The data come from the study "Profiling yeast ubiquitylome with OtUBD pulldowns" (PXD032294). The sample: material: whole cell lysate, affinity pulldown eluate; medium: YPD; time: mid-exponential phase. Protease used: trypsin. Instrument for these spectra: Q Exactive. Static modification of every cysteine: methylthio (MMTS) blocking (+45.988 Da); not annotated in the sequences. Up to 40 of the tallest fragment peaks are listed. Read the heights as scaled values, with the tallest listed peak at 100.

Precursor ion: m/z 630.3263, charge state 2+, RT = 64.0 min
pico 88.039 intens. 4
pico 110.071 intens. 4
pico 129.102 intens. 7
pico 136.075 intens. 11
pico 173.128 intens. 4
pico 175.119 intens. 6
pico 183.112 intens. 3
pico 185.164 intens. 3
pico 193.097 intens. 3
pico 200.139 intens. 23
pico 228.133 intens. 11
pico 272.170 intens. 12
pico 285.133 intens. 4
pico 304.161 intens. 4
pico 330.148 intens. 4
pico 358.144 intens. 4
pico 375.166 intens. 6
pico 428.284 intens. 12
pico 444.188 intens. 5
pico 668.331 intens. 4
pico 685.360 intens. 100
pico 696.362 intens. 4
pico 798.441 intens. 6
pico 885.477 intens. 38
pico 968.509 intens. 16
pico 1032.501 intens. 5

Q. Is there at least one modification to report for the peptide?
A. Yes. To report: oxidation on M3.

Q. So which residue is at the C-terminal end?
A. R = arginine.

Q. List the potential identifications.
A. NLM(ox)SLPTNTPR
Reliability: very high

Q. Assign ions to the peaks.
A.
ion	m/z
y1	175.119
a2	200.139
b2	228.133
y2	272.170
b3-NH3	358.144
b3	375.166
b4-H2O	444.188
y6-NH3	668.331
y6	685.360
y7	798.441
y8	885.477
y9-CH4SO	968.509
y9	1032.501

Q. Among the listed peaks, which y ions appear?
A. y1, y2, y6, y7, y8 and y9.

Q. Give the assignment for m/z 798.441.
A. The signal at m/z 798.441 is annotated y7: the last 7 residues (LPTNTPR), charge 1+.

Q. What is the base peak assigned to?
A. What appears at m/z 685.360 is y6, namely the last 6 residues (PTNTPR), charge 1+.

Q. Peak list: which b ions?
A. b2 and b3.